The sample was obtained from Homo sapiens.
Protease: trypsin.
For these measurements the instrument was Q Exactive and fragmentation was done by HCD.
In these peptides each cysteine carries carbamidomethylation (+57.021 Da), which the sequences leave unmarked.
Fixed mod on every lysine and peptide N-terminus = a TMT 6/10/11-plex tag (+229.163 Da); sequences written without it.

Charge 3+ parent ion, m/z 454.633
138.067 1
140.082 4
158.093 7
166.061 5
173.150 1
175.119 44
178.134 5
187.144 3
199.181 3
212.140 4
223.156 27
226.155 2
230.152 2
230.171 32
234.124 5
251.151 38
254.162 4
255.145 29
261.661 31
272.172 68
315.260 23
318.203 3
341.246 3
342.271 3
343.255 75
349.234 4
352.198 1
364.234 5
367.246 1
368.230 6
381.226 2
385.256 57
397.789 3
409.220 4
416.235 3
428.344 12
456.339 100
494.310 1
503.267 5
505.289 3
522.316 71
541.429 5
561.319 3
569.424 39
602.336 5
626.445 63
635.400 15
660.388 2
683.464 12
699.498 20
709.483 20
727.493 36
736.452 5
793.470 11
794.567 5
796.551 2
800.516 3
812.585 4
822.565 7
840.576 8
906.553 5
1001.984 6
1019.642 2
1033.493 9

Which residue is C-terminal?
Residue: arginine (R).

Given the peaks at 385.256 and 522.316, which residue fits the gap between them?
Gap 137.060: histidine (H), residue mass 137.059.

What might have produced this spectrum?
- LLLGTLHLPR [secure]

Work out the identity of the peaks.
175.12 → y1
272.17 → y2
385.26 → y3
522.32 → y4
261.66 → y4²⁺
635.40 → y5
318.20 → y5²⁺
736.45 → y6
793.47 → y7
906.55 → y8
1019.64 → y9
343.26 → b1
456.34 → b2
569.42 → b3
626.45 → b4
727.49 → b5
840.58 → b6
158.09 → y1-NH3
254.16 → y2-H2O
255.15 → y2-NH3
367.25 → y3-H2O
368.23 → y3-NH3
505.29 → y4-NH3
709.48 → b5-H2O
822.57 → b6-H2O
315.26 → a1
428.34 → a2
541.43 → a3
699.50 → a5
812.59 → a6
223.16 → int LH-CO
251.15 → int LH
352.20 → int TLH
364.23 → int LHL
409.22 → int GTLH
230.17 → cleaved tag
Likely co-fragmented peptide: ADSVVVLLCR [z=3] - b2 416.24, b3 503.27, y4 561.32, b4 602.34, y5 660.39